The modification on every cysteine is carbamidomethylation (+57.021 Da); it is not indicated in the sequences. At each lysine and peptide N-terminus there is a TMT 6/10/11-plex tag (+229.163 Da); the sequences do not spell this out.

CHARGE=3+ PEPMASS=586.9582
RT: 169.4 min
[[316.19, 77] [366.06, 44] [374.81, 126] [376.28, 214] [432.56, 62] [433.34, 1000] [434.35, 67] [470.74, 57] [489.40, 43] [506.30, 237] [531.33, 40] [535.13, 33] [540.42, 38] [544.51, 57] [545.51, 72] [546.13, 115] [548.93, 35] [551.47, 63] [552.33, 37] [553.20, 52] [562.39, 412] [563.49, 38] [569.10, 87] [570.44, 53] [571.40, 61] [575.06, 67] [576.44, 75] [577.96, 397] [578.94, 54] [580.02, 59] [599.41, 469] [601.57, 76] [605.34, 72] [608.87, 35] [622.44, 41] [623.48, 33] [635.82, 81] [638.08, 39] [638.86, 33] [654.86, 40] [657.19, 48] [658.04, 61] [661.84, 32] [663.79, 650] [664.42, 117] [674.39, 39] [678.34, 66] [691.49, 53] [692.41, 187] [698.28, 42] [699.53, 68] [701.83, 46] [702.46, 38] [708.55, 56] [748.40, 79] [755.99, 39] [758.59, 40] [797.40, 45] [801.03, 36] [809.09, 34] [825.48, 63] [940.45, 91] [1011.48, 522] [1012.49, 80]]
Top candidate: MMDAFDAWEGK [firm]
Modified residues: only the fixed ones | Molecular formula: C73[13C]8H121N15[15N]2O22S2 | Theoretical neutral mass: 1757.8523 Da | Error: +0.3 ppm | Explained intensity: 60% | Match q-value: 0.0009 | From protein: BTB/POZ domain-containing protein KCTD18 (KCTD18, Q6PI47) | Protein positions: 210-220 | Protein's organism: Homo sapiens | Measured neutral mass: 1757.853 Da
Peaks accounted for:
ion	m/z
y2	433.34
b9++	663.79
b7	1011.48
b8++	599.41
y3	562.39
b7++	506.30
y1	376.28
b10++	692.41
y4++	374.81
b6	940.45
b7 isotope	1012.49
y4	748.40
y2 isotope	434.35
b4	678.34
b5	825.48
y3 isotope	563.49

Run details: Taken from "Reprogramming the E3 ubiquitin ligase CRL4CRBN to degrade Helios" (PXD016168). Organism of origin: Homo sapiens. Recorded for this sample: run type: fraction series; strain: Jurkat; material: cells; health: T-cell acute lymphoblastic leukemia cell line; time: 4 hours; tmt channels: vehicle (DMSO) x3, ALV1 1 µM, ALV2 1 µM; fraction: 10. The protein sample was treated with trypsin for digestion. Spectra from Orbitrap Fusion Lumos, fragmentation method CID. Fragments were measured at unit resolution, so match them within 0.5 m/z.